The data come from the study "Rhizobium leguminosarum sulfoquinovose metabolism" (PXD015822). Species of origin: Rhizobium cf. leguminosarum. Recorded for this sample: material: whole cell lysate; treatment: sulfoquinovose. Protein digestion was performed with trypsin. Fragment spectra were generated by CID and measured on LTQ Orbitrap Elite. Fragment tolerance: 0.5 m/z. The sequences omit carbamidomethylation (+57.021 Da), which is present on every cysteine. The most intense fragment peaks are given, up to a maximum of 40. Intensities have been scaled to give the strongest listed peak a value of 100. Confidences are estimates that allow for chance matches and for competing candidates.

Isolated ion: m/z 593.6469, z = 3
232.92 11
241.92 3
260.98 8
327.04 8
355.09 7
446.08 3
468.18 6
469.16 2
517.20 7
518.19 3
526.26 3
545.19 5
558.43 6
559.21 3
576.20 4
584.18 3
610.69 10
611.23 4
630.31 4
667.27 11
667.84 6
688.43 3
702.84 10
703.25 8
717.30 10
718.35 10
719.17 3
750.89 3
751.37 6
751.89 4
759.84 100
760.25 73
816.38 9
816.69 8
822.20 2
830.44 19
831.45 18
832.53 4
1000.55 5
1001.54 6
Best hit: FLNALMHYTAYPLPK - tentative, 50%; else FINALMHYTAYPLPK - tentative, 50%
I/L variants: identical fragment masses.
Precursor neutral mass: 1777.919 Da
Ions assigned, assuming the first: {"b2": 260.98, "b4": 446.08, "y10++": 610.69, "y11++": 667.27, "y6": 688.43, "y12++ or b12-H2O++": 702.84, "y13++": 759.84, "y14++": 816.38}